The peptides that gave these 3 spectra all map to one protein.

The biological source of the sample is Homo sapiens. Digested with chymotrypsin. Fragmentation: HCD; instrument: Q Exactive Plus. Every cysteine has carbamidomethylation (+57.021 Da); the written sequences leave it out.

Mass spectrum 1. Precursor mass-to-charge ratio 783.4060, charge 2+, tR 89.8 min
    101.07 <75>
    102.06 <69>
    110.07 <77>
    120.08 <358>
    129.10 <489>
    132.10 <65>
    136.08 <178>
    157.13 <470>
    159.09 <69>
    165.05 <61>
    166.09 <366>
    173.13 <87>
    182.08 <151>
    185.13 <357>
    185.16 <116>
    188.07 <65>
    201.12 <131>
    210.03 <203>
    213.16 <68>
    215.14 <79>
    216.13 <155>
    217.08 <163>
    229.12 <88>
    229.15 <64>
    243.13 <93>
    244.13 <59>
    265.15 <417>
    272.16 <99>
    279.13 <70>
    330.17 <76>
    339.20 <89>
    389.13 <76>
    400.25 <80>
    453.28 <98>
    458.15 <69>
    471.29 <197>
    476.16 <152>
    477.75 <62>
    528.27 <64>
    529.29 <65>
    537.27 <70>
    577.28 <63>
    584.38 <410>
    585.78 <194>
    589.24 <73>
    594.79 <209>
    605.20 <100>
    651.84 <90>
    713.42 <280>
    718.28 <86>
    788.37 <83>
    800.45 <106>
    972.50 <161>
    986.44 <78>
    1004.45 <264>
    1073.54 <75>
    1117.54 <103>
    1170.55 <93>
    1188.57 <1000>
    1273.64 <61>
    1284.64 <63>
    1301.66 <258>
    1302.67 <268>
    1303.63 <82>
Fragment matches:
- y1, 166.09
- y2, 265.15
- b2, 185.13
- b3, 272.16
- b4, 400.25
- b5, 471.29
- b6, 584.38
- b7, 713.42
- b8, 800.45
- b10, 972.50
- b11, 1073.54
- b11++, 537.27
- b12, 1188.57
- b12++, 594.79
- b13, 1301.66
- b5-H2O, 453.28
- b10-H2O++, 477.75
- b11-H2O++, 528.27
- b12-H2O, 1170.55
- b12-H2O++, 585.78
- b13-NH3, 1284.64
- a2, 157.13
- LS-CO internal, 173.13
- LV-CO internal, 185.16
- LS internal, 201.12
- LV internal, 213.16
- IE-CO internal, 215.14
- SK internal, 216.13
- ES internal, 217.08
- DL internal, 229.12
- IE internal, 243.13
- IES internal, 330.17
- ESGD internal, 389.13
- immonium E, 102.06
- immonium F, 120.08
- b13 M+1, 1302.67
Peptide call: ALSKAIESGDTDLVF (confidence 0.99)

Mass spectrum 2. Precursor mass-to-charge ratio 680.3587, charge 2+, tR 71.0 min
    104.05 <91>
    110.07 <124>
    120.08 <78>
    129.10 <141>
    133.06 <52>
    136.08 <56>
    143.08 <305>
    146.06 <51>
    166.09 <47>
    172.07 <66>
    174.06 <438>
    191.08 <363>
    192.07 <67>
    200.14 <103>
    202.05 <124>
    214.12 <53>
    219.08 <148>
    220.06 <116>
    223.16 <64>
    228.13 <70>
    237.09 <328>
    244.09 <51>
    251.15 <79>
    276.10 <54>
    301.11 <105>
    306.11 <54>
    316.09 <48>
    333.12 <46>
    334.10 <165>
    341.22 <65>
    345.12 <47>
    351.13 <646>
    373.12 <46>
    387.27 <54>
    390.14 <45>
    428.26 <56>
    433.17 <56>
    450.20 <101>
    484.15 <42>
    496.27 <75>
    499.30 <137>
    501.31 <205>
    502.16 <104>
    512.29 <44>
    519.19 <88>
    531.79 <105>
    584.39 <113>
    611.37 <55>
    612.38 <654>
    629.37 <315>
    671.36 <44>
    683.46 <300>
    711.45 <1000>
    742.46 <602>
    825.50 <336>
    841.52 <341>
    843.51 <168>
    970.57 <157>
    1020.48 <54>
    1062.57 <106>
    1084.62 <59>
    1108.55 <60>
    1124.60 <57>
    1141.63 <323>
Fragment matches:
- y3, 387.27
- y4, 501.31
- y5, 629.37
- y6, 742.46
- y7, 841.52
- y8, 970.57
- y9, 1084.62
- y10, 1141.63
- b2, 219.08
- b3, 276.10
- b4, 390.14
- b5, 519.19
- y10-NH3, 1124.60
- b4-NH3, 373.12
- b5-NH3, 502.16
- a2, 191.08
- GNE internal, 301.11
- VLQ internal, 341.22
- LQNR internal, 512.29
- immonium M, 104.05
Peptide call: SMGNEVLQNRVL (confidence 0.99)

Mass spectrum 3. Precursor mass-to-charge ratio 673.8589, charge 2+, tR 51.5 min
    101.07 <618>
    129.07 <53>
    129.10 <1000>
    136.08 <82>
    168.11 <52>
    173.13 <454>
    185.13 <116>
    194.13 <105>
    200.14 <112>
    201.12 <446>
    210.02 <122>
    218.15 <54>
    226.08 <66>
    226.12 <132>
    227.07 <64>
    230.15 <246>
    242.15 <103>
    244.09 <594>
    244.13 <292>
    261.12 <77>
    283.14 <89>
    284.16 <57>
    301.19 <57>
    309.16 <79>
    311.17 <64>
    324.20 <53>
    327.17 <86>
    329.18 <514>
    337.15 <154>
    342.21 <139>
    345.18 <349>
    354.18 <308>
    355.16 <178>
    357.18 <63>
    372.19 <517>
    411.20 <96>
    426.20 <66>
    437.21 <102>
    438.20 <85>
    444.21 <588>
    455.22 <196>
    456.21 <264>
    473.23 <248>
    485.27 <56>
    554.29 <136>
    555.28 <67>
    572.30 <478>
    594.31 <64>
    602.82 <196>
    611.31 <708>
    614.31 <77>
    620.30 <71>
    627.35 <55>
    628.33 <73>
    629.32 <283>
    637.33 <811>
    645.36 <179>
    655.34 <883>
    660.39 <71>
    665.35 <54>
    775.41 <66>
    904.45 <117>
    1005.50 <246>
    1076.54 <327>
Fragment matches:
- y5, 660.39
- y6, 775.41
- y7, 904.45
- y8, 1005.50
- y9, 1076.54
- y10++, 602.82
- b4, 342.21
- b6, 572.30
- y10-NH3++, 594.31
- b4-H2O, 324.20
- b6-H2O, 554.29
- immonium Q, 101.07
Peptide call: AAKATEDQMRLL (confidence 0.99)

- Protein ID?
  Vacuolar protein sorting-associated protein 16 homolog (VPS16, Q9H269).

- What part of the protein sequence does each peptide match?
  SMGNEVLQNRVL (120-131), ALSKAIESGDTDLVF (561-575), AAKATEDQMRLL (666-677).

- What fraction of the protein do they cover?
  39 of 839 amino acid residues (5%).